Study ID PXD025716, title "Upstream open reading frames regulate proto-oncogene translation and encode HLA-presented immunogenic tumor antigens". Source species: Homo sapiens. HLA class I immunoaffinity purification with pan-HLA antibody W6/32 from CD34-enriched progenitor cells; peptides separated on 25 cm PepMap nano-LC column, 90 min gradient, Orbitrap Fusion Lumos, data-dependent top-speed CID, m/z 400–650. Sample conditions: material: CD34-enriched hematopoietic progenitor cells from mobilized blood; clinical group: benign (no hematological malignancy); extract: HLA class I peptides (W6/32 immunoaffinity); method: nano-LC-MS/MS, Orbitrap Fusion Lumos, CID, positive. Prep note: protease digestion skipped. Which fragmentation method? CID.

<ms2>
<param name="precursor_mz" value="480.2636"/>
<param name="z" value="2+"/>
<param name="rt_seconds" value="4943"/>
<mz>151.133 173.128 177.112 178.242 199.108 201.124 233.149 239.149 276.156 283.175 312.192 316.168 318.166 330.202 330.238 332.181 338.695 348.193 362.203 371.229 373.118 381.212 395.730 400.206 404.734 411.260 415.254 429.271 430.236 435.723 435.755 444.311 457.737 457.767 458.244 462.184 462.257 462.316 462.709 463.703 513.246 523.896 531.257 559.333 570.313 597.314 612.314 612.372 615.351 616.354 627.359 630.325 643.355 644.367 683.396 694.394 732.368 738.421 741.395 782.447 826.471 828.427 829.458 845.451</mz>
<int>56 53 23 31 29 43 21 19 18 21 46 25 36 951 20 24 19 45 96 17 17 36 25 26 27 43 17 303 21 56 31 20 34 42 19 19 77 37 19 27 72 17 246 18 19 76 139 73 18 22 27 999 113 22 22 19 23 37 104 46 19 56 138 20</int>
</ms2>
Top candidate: SLGSWVPTI (high, 99%)
Modified residues: none | Calculated monoisotopic mass: 958.5124 Da | Matched intensity: 65% | Bonds covered: 6 of 8 | Protein match: Granulocyte colony-stimulating factor receptor (CSF3R, Q99062) | Position in protein: 669-677 | Neutral mass: 958.513 Da
Fragment ions: 173.128 is a2; 199.108 is internal-PT; 201.124 is b2; 233.149 is y2; 312.192 is y3-H2O; 330.202 is y3; 411.260 is y4-H2O; 429.271 is y4; 513.246 is b5-H2O; 531.257 is b5; 612.314 is b6-H2O; 615.351 is y5; 630.325 is b6; 741.395 is y7-H2O; 828.427 is b8